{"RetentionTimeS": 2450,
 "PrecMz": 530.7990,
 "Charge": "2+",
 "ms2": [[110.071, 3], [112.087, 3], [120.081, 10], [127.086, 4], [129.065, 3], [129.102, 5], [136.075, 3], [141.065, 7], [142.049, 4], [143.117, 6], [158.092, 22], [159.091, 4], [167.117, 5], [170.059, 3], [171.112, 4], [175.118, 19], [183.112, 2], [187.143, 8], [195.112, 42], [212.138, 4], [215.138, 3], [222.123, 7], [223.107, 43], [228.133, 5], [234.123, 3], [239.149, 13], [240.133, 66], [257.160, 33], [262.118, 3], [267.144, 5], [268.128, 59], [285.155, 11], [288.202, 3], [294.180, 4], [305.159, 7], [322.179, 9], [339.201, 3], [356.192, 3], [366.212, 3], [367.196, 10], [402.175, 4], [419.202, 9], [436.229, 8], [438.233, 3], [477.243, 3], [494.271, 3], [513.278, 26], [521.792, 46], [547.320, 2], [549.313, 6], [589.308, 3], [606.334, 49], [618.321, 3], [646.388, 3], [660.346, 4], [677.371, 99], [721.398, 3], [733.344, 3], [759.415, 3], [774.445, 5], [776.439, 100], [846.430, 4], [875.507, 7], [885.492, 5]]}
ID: (cam)-QVVAGLNFR
Probability: 50%
Other contenders: another sequence or form [50%]
Ion assignments:
m/z 175.118: y1
m/z 436.229: y3
m/z 549.313: y4
m/z 606.334: y5
m/z 677.371: y6
m/z 776.439: y7
m/z 875.507: y8
m/z 285.155: b2
m/z 305.159: y2-NH3
m/z 419.202: y3-NH3
m/z 589.308: y5-NH3
m/z 660.346: y6-NH3
m/z 759.415: y7-NH3
m/z 267.144: b2-H2O
m/z 268.128: b2-NH3
m/z 366.212: b3-H2O
m/z 367.196: b3-NH3
m/z 438.233: b4-NH3
m/z 494.271: b5-H2O
m/z 721.398: b7-H2O
m/z 158.092: a1
m/z 257.160: a2
m/z 521.792: p-H2O^2+
m/z 129.065: internal-AG
m/z 143.117: internal-VA-CO
m/z 171.112: internal-VA
m/z 228.133: internal-LN
m/z 234.123: internal-NF-CO
m/z 262.118: internal-NF
m/z 356.192: internal-AGLN
m/z 112.087: imm(R-NH3)
m/z 120.081: imm(F)

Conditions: Taxon: Homo sapiens. The sample: material: brain tumor tissue lysate; treatment: immunoprecipitation with anti-ANXA2 antibody; extract: ANXA2 immunoprecipitate, SDS-PAGE separated. The digesting enzyme was trypsin. Instrument and fragmentation method: Q Exactive, HCD.